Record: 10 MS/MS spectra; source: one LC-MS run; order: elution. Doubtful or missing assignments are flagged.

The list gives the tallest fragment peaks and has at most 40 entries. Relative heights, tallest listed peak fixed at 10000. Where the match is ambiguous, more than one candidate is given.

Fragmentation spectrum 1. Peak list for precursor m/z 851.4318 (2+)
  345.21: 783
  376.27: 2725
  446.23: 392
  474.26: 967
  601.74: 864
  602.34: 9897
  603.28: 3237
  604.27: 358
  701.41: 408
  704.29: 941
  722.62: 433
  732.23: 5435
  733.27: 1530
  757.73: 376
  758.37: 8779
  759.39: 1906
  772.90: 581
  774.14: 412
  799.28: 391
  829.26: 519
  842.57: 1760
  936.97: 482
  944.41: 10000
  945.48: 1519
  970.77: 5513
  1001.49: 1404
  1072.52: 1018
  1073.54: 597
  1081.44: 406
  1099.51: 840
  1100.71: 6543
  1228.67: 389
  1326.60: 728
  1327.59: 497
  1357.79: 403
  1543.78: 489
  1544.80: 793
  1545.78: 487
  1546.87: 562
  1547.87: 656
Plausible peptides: {"[TMT6plex]-DEEEPDGVPEK[TMT6plex]": "99%"}
Cleavages seen: 9 of 10 | Protein match: PRKC apoptosis WT1 regulator protein (PAWR, Q96IZ0) | Residues: 126-136
Explained peaks: 345.21 [b1], 376.27 [y1], 446.23 [a2], 474.26 [b2], 602.34 [y3], 701.41 [y4], 704.29 [a4], 732.23 [b4], 733.27 [b4 isotope], 758.37 [y5], 759.39 [y5 isotope], 829.26 [b5], 842.57 [p-H2O++], 944.41 [b6], 945.48 [b6 isotope], 970.77 [y7], 1001.49 [b7], 1072.52 [a8], 1081.44 [y8-H2O], 1099.51 [y8], 1228.67 [y9], 1326.60 [b10], 1327.59 [b10 isotope], 1357.79 [y10]

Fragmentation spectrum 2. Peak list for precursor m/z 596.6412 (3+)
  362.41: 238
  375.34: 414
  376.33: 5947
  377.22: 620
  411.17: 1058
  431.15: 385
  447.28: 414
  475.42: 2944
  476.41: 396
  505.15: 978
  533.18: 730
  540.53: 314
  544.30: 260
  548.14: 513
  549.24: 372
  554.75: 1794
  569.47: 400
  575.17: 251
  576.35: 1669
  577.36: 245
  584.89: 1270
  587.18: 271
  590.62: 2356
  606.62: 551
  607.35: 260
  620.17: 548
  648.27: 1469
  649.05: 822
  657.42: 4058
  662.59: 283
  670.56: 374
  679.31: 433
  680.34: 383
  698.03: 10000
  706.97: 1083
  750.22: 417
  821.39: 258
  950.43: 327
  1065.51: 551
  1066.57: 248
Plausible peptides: {"[TMT6plex]-NC[Carbamidomethyl]M[Oxidation]VAEDFTVK[TMT6plex]": "99%"}
Cleavages seen: 7 of 10 | Protein match: Insulin-like growth factor 1 receptor (IGF1R, P08069) | Residues: 1140-1150
Explained peaks: 362.41 [y4++], 376.33 [y1], 377.22 [y1 isotope], 475.42 [y2], 476.41 [y2 isotope], 533.18 [b7++], 569.47 [y8++], 576.35 [y3], 577.36 [y3 isotope], 590.62 [p-H2O+++], 648.27 [b9-H2O++], 657.42 [b9++], 698.03 [b10-H2O++], 706.97 [b10++], 821.39 [b5], 950.43 [b6], 1065.51 [b7], 1066.57 [b7 isotope]

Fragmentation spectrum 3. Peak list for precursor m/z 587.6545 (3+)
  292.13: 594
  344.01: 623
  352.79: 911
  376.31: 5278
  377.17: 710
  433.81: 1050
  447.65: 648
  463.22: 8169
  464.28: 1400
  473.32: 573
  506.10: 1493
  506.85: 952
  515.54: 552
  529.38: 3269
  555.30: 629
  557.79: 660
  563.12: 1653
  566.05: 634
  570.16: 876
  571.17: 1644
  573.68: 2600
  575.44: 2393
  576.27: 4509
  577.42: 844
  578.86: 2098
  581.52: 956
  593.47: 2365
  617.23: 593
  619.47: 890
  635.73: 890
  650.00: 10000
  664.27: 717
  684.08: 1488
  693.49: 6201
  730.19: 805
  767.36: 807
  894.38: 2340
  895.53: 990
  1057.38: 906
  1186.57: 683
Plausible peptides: {"[TMT6plex]-YAVTDDYQLSK[TMT6plex]": "99%"}
Cleavages seen: 7 of 10 | Protein match: MAP kinase-activated protein kinase 3 (MAPKAPK3, Q16644) | Residues: 37-47
Explained peaks: 352.79 [y4++], 376.31 [y1], 377.17 [y1 isotope], 447.65 [b6++], 463.22 [y2], 529.38 [b7++], 563.12 [b3], 576.27 [y3], 577.42 [y3 isotope], 593.47 [b8++], 650.00 [b9++], 664.27 [b4], 693.49 [b10++], 894.38 [b6], 895.53 [b6 isotope], 1057.38 [b7]

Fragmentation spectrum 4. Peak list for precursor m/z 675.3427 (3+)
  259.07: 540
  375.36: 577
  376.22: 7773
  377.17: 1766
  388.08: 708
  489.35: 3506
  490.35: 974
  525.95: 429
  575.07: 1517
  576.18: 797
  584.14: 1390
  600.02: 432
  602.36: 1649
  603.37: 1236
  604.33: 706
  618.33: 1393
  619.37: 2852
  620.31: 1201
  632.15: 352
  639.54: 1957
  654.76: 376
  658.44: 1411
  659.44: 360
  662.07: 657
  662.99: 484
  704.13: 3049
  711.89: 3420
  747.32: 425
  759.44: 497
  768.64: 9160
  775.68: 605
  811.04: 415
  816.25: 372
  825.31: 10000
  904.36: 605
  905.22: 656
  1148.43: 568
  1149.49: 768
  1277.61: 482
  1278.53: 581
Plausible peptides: {"[TMT6plex]-VMDVTEDEEEEIK[TMT6plex]": "99%"}
Cleavages seen: 6 of 12
Explained peaks: 376.22 [y1], 377.17 [y1 isotope], 489.35 [y2], 490.35 [y2 isotope], 575.07 [b8++ or b3], 618.33 [y3], 639.54 [b9++], 704.13 [b10++], 747.32 [y4], 759.44 [b11-H2O++], 768.64 [b11++], 825.31 [b12++], 904.36 [b6], 1148.43 [b8], 1277.61 [b9]

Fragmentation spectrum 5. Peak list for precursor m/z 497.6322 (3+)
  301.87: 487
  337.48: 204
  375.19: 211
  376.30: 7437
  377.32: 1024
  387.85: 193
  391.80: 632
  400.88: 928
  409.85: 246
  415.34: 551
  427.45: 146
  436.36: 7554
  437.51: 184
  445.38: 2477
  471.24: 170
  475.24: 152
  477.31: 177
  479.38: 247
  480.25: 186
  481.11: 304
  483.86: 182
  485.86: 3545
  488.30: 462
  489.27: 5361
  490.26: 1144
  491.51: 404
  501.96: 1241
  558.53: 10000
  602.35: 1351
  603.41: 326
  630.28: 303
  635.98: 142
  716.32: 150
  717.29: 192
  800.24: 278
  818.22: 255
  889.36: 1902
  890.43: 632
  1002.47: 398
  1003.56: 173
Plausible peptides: {"[TMT6plex]-NLTDTDLIK[TMT6plex]": "95%"}
Cleavages seen: 4 of 8 | Protein match: LYR motif-containing protein 1 (LYRM1, O43325) | Residues: 53-61
Explained peaks: 301.87 [y3++], 376.30 [y1], 377.32 [y1 isotope], 400.88 [y5-H2O++], 409.85 [y5++], 436.36 [b6-H2O++], 445.38 [b6++], 489.27 [y2], 490.26 [y2 isotope], 491.51 [p-H2O+++], 501.96 [b7++], 558.53 [b8++], 602.35 [y3], 603.41 [y3 isotope], 889.36 [b6], 890.43 [b6 isotope], 1002.47 [b7], 1003.56 [b7 isotope]

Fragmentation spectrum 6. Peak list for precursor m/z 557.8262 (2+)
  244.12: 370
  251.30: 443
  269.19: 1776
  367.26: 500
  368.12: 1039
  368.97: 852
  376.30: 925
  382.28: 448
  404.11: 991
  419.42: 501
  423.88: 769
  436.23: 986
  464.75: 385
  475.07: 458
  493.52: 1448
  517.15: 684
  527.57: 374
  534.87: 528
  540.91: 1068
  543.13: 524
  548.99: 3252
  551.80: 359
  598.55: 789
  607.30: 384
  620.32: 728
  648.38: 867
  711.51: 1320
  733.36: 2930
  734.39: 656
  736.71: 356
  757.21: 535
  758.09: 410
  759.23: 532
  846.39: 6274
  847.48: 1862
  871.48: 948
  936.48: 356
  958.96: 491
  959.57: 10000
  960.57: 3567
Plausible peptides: {"[Acetyl]-ILLAGEITSR": "80%", "something unlisted": "20%"}
Explained peaks: 244.12 [y2-H2O], 251.30 [b2-H2O], 269.19 [b2], 367.26 [y7++], 382.28 [b3], 423.88 [y8++], 436.23 [b4-NH3], 548.99 [p-H2O++], 733.36 [y7], 846.39 [y8], 847.48 [y8 isotope], 959.57 [y9], 960.57 [y9 isotope]

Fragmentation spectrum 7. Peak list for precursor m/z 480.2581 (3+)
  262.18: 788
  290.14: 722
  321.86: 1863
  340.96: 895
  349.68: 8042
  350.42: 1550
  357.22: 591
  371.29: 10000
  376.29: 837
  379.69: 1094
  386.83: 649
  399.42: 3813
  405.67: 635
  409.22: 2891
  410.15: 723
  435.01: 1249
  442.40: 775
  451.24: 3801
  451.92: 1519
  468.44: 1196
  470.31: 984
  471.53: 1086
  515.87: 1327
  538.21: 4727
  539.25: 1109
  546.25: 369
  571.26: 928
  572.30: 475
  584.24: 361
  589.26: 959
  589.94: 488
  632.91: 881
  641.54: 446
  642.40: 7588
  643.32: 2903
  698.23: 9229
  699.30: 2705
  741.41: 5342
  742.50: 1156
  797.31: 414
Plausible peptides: {"[TMT6plex]-VLEAVC[Carbamidomethyl]EFSR": "99%"}
Cleavages seen: 7 of 9 | Protein match: Rho family-interacting cell polarization regulator 1 (RIPOR1, Q6ZS17) | Residues: 940-949
Explained peaks: 262.18 [y2], 349.68 [y5++], 371.29 [b5++], 399.42 [y6++], 409.22 [y3], 410.15 [y3 isotope], 435.01 [y7++], 451.24 [b6++], 515.87 [b7++], 538.21 [y4], 539.25 [y4 isotope], 571.26 [b3], 589.26 [b8++], 632.91 [b9++], 642.40 [b4], 643.32 [b4 isotope], 698.23 [y5], 699.30 [y5 isotope], 741.41 [b5], 742.50 [b5 isotope], 797.31 [y6]

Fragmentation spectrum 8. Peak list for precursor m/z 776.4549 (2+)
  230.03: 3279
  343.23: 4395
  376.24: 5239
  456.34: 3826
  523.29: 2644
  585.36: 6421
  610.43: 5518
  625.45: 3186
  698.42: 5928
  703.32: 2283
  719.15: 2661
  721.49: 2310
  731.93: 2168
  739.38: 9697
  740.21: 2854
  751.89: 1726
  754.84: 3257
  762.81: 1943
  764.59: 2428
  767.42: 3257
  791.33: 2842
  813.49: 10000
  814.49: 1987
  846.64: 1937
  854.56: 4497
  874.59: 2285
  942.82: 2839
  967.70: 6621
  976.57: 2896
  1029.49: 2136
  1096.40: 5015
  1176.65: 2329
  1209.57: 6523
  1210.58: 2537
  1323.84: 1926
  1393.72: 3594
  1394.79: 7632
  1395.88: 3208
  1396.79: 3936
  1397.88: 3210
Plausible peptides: {"[TMT6plex]-LIELDESFK[TMT6plex]": "99%"}
Cleavages seen: 8 of 8 | Protein match: C-myc promoter-binding protein (DENND4A, Q7Z401) | Residues: 662-670
Explained peaks: 343.23 [b1], 376.24 [y1], 456.34 [b2], 523.29 [y2], 585.36 [b3], 610.43 [y3], 698.42 [b4], 739.38 [y4], 740.21 [y4 isotope], 767.42 [p-H2O++], 813.49 [b5], 814.49 [b5 isotope], 854.56 [y5], 967.70 [y6], 1029.49 [b7], 1096.40 [y7], 1176.65 [b8], 1209.57 [y8], 1210.58 [y8 isotope]

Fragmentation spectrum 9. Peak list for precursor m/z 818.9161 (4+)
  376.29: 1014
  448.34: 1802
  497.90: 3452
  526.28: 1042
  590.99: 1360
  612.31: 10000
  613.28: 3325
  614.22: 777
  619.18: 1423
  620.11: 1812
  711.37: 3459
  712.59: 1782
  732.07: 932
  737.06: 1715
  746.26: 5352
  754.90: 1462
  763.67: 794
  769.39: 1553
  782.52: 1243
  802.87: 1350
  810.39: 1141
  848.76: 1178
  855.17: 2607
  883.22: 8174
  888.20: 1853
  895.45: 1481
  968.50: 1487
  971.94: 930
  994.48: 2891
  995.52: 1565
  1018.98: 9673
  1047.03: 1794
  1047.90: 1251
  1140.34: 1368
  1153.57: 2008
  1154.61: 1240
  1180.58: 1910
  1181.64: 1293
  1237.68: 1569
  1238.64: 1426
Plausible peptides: {"[TMT6plex]-MSVYNAVGEGPSSPPQEVFVGEAVPTAAPR": "90%"}
Cleavages seen: 10 of 29 | Protein match: Protein sidekick-2 (SDK2, Q58EX2) | Residues: 1599-1628
Explained peaks: 448.34 [b2 or b6++], 497.90 [b7++], 526.28 [b8++], 612.31 [y6], 613.28 [y6 isotope], 711.37 [y7], 754.90 [b13++], 782.52 [y8], 883.22 [y17++], 895.45 [b6], 968.50 [y10], 994.48 [b7], 995.52 [b7 isotope], 1018.98 [y20++], 1047.03 [y21++], 1140.34 [y23++], 1153.57 [b20++], 1180.58 [b9], 1237.68 [b10], 1238.64 [b10 isotope]

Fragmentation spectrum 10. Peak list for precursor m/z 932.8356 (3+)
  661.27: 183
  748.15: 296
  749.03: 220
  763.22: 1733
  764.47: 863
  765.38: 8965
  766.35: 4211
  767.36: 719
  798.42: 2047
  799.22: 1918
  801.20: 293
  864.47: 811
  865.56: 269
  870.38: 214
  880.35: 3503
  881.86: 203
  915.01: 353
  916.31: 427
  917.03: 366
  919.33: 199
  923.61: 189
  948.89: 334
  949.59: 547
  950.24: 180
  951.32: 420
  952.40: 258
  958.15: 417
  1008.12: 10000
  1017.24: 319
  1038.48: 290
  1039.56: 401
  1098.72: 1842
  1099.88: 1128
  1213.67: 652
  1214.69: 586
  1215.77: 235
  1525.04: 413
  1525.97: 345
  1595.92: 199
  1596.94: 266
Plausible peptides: {"[TMT6plex]-LVVDLTDIDPDVAYSSVPYEK[TMT6plex]": "90%"}
Cleavages seen: 9 of 20 | Protein match: Leukotriene A-4 hydrolase (LTA4H, P09960) | Residues: 366-386
Explained peaks: 763.22 [b12++], 765.38 [y4], 766.35 [y4 isotope], 798.42 [b13++], 864.47 [y5], 865.56 [y5 isotope], 870.38 [b6], 880.35 [b14++], 951.32 [y6], 952.40 [y6 isotope], 958.15 [b16-H2O++], 1038.48 [y7], 1098.72 [b8], 1099.88 [b8 isotope], 1213.67 [b9], 1214.69 [b9 isotope], 1525.04 [b12], 1525.97 [b12 isotope], 1595.92 [b13]

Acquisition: Material from Homo sapiens was analysed. Conditions of this sample: material: cells (streptavidin-enriched proximity-labeled proteins); genotype: doxycycline-inducible AT1R-APEX overexpression; extract: biotin-streptavidin enrichment; method: TMT multiplexed labeling, Orbitrap. The protein sample was treated with trypsin for digestion. Spectra were acquired by CID fragmentation. Fragment masses are of low resolution, good to about 0.5 m/z.